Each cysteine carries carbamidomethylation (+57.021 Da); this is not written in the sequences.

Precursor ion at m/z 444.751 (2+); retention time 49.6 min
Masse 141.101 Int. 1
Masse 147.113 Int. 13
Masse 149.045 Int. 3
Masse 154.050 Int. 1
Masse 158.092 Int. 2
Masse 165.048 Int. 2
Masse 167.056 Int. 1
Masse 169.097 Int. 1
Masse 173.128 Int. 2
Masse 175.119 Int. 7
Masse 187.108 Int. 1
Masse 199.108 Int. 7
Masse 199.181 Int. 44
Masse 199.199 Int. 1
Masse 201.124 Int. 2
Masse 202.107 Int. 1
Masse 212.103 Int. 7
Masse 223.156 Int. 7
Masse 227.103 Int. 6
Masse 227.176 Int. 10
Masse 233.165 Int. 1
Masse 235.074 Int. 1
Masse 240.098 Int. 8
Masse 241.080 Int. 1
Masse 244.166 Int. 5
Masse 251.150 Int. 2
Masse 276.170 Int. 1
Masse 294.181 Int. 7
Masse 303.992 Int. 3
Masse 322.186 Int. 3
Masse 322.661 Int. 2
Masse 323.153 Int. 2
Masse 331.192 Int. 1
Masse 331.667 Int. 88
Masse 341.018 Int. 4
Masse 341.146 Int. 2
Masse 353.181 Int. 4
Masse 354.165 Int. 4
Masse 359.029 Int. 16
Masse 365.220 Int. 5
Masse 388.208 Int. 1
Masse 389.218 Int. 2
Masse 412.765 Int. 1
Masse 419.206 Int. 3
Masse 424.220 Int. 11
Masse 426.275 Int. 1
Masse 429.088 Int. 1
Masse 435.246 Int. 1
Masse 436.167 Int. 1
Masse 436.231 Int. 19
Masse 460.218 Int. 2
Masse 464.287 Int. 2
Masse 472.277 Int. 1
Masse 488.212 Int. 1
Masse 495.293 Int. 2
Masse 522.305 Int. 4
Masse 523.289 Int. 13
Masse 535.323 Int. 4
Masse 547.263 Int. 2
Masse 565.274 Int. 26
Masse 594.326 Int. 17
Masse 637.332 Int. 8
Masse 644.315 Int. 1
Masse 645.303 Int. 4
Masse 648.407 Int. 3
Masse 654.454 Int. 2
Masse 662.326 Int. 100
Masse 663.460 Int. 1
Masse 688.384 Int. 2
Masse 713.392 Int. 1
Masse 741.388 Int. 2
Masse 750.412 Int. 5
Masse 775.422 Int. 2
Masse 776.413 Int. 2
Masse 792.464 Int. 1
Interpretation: LLPENFR
Assignment confidence: very high
Theoretical neutral mass: 887.4865 Da
Share of listed intensity explained: 62%
Bonds covered: 6 of 6
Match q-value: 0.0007
From protein: Basement membrane-specific heparan sulfate proteoglycan core protein (LAMA1, F1MEG3)
Protein's organism: Bos taurus
Order taken from the database: none
Fragment ions:
158.09,y1-NH3
175.12,y1
199.11,internal PE-CO
199.18,a2
227.10,internal PE
227.18,b2
322.19,y2
322.66,y5-H2O^2
323.15,y5-NH3^2
331.67,y5^2
341.15,internal PEN
388.21,y6^2
419.21,y3-NH3
436.23,y3
488.21,internal PENF
547.26,y4-H2O
565.27,y4
644.32,y5-H2O
645.30,y5-NH3
662.33,y5

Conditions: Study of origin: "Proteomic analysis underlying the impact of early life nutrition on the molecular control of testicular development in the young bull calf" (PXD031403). The sample comes from Bos taurus. Sample conditions: material: testes parenchyma. Protease: trypsin. Precursors were fragmented using HCD; instrument: Q Exactive.